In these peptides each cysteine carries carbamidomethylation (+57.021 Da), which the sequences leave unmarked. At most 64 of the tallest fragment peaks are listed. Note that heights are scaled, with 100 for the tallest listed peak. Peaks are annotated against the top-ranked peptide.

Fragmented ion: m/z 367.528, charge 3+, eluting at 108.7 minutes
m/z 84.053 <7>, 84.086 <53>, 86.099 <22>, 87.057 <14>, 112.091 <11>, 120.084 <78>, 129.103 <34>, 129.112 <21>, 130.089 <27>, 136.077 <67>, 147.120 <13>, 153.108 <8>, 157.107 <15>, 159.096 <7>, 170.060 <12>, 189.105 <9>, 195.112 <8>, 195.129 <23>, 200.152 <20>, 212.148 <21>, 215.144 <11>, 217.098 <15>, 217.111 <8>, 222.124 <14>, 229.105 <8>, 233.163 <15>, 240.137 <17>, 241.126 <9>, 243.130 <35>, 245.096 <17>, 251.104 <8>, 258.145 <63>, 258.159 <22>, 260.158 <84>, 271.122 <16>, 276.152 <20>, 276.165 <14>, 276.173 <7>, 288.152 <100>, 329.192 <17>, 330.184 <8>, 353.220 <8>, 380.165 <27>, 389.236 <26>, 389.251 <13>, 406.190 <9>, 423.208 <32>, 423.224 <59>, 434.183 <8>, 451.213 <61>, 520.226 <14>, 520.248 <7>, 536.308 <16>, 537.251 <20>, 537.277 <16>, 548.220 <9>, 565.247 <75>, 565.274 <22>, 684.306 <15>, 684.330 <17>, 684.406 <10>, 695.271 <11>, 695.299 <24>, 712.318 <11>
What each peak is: y2 at 276.152 | y3 at 389.236 | y4 at 536.308 | b2 at 288.152 | b3 at 451.213 | b4 at 565.247 | b5 at 712.318 | y2-H2O at 258.145 | b2-NH3 at 271.122 | b3-NH3 at 434.183 | b4-NH3 at 548.220 | b5-NH3 at 695.299 | a1 at 129.112 | a2 at 260.158 | a3 at 423.224 | int LE at 243.130 | immonium Y at 136.077
Proposed peptides:
- RMYNFLEK | very strong
Modifications: none; Molecular formula: C50H77N13O13S; Theoretical neutral mass: 1099.5485 Da; Cleavages seen: 5 of 7; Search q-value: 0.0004; Protein: Large ribosomal subunit protein uL5 (rplE, P56033); Stretches of unproven order: R1-M2, E7-K8

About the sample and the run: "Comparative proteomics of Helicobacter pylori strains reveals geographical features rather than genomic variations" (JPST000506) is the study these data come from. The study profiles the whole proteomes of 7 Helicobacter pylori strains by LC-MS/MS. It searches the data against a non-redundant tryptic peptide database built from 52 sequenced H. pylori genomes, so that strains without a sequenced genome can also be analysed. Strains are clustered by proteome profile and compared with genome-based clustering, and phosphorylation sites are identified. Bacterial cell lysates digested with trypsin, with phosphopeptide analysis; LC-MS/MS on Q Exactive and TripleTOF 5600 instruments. Conditions of this sample: organism: Helicobacter pylori. Digestion: trypsin.